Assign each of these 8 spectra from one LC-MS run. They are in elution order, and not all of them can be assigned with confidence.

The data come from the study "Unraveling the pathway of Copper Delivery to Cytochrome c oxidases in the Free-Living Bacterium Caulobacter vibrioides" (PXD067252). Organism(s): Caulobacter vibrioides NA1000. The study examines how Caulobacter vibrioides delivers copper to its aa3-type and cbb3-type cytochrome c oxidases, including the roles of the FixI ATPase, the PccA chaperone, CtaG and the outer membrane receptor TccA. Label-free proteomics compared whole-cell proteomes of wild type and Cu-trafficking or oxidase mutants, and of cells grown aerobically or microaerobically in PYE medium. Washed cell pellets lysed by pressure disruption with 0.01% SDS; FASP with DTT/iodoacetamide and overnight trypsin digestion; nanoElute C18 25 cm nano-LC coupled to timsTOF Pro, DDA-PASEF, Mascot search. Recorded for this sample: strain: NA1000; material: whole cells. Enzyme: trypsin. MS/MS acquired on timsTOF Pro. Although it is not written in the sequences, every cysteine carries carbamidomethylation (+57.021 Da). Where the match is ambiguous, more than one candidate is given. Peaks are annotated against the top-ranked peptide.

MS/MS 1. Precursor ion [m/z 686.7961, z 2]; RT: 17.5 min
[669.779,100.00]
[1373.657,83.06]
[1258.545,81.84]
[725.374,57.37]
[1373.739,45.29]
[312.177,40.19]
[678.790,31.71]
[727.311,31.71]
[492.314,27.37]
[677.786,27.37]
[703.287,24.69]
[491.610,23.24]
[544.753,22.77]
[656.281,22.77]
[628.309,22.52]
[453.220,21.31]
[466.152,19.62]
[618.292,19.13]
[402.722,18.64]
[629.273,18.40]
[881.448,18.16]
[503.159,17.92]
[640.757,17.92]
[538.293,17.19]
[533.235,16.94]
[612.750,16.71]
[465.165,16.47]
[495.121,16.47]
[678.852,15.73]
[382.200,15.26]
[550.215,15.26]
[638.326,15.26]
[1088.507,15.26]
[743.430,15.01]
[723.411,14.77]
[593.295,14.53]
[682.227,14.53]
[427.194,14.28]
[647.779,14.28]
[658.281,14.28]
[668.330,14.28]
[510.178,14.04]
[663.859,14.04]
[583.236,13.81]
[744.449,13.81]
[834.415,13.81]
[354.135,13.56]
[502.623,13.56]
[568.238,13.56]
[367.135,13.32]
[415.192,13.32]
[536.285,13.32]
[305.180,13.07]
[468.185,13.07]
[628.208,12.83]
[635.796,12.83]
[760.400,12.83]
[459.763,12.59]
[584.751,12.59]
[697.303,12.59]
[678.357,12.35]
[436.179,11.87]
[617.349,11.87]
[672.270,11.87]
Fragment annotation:
m/z 312.177: y2 +HR
m/z 656.281: y6
m/z 727.311: y7 +A
m/z 1258.545: y12
m/z 677.786: parent-H2O 2+
Suggested sequence: NPGTEFAGGDDHR - high, 90%
Bond coverage: 4 of 12
Precursor neutral mass: 1371.578 Da

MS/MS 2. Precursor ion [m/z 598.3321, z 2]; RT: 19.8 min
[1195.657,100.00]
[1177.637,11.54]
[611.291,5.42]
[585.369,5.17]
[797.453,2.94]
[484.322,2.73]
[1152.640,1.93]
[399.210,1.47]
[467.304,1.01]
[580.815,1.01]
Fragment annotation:
m/z 484.322: y4
m/z 585.369: y5 +T
m/z 797.453: y7 +PD
m/z 399.210: b3 +QNR
m/z 611.291: b5 +PD
m/z 467.304: y4-NH3
m/z 1195.657: parent
Suggested sequence: QNRPDTPVLR - high, 90%
Bond coverage: 3 of 9
Precursor neutral mass: 1194.650 Da

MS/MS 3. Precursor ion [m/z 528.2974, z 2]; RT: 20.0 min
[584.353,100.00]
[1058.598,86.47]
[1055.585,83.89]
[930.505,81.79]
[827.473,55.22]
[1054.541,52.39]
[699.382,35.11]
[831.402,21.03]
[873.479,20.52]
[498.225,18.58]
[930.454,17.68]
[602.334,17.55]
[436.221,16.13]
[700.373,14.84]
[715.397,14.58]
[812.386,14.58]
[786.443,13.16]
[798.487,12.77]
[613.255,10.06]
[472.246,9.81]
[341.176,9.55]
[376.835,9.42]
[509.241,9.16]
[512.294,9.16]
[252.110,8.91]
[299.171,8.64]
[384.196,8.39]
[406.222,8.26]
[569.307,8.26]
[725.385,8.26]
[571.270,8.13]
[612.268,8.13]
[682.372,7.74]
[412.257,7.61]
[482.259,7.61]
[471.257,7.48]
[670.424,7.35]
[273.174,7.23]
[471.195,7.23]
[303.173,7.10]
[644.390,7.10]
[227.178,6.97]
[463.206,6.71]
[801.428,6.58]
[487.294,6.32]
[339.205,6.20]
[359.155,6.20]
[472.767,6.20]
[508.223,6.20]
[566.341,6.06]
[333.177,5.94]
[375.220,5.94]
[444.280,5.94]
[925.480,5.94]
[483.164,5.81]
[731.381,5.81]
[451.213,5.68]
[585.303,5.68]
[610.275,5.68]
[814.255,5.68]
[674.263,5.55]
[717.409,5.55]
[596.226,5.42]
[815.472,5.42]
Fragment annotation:
m/z 303.173: y2 +QR
m/z 487.294: y4 +LA
m/z 584.353: y5 +P
m/z 699.382: y6 +D
m/z 827.473: y7 +K
m/z 472.246: b4
m/z 682.372: b6 +PL
m/z 925.480: y8-NH3
m/z 339.205: b3-H2O
m/z 333.177: b6-NH3 2+
m/z 1055.585: parent
m/z 359.155: internal-DKD
Suggested sequence: LDKDPLAQR - very high, 99%
Bond coverage: 6 of 8
Precursor neutral mass: 1054.580 Da

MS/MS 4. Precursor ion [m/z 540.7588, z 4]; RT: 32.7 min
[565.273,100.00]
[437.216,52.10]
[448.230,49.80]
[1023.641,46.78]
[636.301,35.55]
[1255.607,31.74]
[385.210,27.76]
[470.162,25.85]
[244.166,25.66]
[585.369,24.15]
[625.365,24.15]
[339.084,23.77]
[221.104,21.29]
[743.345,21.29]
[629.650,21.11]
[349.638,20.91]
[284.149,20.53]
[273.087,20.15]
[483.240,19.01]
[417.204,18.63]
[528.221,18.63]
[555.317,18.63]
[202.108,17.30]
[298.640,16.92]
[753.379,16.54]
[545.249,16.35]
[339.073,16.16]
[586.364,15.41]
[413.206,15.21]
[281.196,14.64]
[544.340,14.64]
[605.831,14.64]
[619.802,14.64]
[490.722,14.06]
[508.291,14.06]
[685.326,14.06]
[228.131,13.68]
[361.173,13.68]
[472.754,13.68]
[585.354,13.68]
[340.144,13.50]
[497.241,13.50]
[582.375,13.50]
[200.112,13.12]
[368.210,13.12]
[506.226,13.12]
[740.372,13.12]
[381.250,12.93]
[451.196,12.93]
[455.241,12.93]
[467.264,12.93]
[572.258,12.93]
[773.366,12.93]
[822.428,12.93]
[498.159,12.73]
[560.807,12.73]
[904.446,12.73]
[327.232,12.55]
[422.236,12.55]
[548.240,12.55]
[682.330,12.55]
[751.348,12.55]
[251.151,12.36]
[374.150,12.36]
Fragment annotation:
m/z 437.216: y3 +FDR
m/z 565.273: y4 +Q
m/z 636.301: y5 +A
m/z 773.366: y6 +H
m/z 1255.607: y10
m/z 528.221: b4
m/z 572.258: b9 2+
m/z 548.240: y4-NH3
m/z 619.802: y10-NH3 2+
m/z 751.348: y12-H2O 2+
m/z 685.326: b11-H2O 2+
m/z 483.240: internal-HTML
Suggested sequence: FEHNITYHTMLHAQFDR - high, 90%
Bond coverage: 7 of 16
Precursor neutral mass: 2159.006 Da

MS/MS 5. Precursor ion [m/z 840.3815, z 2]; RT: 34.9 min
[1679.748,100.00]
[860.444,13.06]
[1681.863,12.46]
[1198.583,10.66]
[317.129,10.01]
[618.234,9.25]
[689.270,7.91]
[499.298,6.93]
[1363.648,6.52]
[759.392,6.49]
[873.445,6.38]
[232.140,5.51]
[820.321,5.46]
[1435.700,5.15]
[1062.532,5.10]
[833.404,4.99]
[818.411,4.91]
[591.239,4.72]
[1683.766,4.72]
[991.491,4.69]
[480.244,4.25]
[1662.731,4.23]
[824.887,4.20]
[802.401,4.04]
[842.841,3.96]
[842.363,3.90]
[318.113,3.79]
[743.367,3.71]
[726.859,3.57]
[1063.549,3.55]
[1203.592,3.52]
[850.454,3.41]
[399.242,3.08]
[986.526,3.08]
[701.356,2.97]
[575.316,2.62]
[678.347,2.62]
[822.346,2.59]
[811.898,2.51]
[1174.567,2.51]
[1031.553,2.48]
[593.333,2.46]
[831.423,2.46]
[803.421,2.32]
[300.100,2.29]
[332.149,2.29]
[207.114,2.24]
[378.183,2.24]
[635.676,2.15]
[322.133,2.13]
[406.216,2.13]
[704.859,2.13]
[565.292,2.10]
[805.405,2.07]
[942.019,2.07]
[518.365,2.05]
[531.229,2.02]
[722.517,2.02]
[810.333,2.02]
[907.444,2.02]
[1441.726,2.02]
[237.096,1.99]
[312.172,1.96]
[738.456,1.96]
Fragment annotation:
m/z 232.140: y2 +GR
m/z 759.392: y7
m/z 860.444: y8 +T
m/z 991.491: y9 +M
m/z 1062.532: y10 +A
m/z 318.113: b3 +DAM
m/z 618.234: b5 +YH
m/z 689.270: b6 +A
m/z 820.321: b7 +M
m/z 300.100: b3-H2O
m/z 1679.748: parent
Suggested sequence: DAMYHAMTGELIDGR - high, 90%
Bond coverage: 6 of 14
Precursor neutral mass: 1678.748 Da

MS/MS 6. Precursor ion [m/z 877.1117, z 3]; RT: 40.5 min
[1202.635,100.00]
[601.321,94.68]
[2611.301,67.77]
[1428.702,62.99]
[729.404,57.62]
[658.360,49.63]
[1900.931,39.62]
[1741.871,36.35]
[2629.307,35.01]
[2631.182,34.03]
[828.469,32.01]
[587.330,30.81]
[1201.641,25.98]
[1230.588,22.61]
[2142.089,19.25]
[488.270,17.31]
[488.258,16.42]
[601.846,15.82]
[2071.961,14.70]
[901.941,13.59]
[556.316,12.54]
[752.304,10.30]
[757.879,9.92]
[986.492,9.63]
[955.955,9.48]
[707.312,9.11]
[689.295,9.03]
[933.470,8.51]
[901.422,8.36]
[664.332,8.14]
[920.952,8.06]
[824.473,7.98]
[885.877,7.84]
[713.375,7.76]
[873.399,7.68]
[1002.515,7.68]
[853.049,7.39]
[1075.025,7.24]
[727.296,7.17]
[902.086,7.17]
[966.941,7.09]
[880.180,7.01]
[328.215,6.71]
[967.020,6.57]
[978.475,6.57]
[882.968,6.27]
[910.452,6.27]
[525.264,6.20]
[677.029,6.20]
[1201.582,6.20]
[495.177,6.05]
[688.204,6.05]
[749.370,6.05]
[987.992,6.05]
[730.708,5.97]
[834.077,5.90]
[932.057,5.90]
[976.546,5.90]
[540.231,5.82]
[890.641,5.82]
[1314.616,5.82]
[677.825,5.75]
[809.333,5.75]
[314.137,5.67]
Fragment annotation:
m/z 488.258: y4
m/z 587.330: y5 +V
m/z 658.360: y6 +A
m/z 729.404: y7 +A
m/z 828.469: y8 +V
m/z 488.270: y9 2+ +F
m/z 1201.641: y11 +PE
m/z 601.321: y11 2+
m/z 757.879: y14 2+ +DPT
m/z 910.452: y17 2+ +AAY
m/z 713.375: b6
m/z 1230.588: b11
m/z 664.332: b12 2+ +P
m/z 1428.702: b13 +T
m/z 901.422: b16 2+ +PEF
m/z 1900.931: b17 +V
m/z 986.492: b18 2+ +A
m/z 2142.089: b20 +AV
m/z 749.370: y14-NH3 2+
m/z 901.941: y17-NH3 2+
m/z 2629.307: parent
m/z 314.137: internal-DPT
Suggested sequence: AEWGLRPAAYDPTPEFVAAVQQGR - very high, 99%
Bond coverage: 12 of 23
Precursor neutral mass: 2628.313 Da

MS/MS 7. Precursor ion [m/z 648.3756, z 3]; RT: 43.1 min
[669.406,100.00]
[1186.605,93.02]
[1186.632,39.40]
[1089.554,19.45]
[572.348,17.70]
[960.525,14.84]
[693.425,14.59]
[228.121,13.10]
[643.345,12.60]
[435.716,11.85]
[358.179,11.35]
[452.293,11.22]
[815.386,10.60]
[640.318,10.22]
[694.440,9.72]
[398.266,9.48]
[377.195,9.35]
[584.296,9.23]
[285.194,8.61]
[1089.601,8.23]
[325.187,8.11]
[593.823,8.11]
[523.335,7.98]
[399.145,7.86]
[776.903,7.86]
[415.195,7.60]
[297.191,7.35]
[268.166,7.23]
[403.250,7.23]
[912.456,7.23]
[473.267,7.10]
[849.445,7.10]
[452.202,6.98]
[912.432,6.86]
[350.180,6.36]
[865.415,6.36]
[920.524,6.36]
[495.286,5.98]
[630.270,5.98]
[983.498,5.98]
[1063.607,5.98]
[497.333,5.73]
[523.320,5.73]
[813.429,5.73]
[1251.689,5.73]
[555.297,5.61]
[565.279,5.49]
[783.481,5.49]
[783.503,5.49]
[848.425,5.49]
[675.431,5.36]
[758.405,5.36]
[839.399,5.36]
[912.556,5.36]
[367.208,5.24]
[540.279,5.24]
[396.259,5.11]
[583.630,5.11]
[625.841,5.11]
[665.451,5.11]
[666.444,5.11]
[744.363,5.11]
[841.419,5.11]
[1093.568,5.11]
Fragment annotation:
m/z 572.348: y6
m/z 669.406: y7 +P
m/z 625.841: y14 2+
m/z 523.320: b6
m/z 693.425: b8 +GL
m/z 268.166: internal-LGP
m/z 325.187: internal-PVAG
m/z 495.286: internal-PVAGVA
Suggested sequence: ALGPLAGLPEGGGALPVAGVAR - low, 60%
Precursor neutral mass: 1942.105 Da

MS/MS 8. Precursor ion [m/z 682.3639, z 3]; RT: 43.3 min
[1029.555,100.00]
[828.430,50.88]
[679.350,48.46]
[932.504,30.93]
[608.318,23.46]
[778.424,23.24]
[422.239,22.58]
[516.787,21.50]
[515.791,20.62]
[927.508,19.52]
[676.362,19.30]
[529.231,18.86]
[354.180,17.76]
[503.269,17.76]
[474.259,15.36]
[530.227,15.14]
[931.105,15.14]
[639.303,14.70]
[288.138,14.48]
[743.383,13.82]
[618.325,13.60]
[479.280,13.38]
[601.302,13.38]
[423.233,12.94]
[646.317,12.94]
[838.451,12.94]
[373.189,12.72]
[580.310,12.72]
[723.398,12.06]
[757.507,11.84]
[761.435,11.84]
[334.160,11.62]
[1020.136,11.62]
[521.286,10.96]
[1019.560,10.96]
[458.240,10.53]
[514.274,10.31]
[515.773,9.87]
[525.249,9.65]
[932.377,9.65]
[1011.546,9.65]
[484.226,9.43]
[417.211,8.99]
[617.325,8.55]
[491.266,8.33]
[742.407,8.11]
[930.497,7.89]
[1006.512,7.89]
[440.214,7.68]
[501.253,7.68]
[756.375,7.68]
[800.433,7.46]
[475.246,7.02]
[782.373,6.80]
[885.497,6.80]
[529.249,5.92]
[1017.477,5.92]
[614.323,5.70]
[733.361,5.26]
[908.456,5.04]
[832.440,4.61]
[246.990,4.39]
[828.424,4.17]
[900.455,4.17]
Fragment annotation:
m/z 521.286: y5
m/z 608.318: y6 +S
m/z 679.350: y7 +A
m/z 778.424: y8 +V
m/z 932.504: y10 +GP
m/z 1029.555: y11 +P
m/z 885.497: y19 2+
m/z 646.317: b6
m/z 458.240: y10-NH3 2+
m/z 1011.546: y11-H2O
m/z 529.249: b5-H2O
m/z 530.227: b5-NH3
m/z 828.424: b8-H2O
m/z 927.508: b9-H2O
m/z 618.325: a6
m/z 676.362: parent-H2O 3+
m/z 422.239: internal-PGPVA
Suggested sequence: QFGVDVISVAPGPVASGFAAR - high, 90%
Bond coverage: 8 of 20
Precursor neutral mass: 2044.070 Da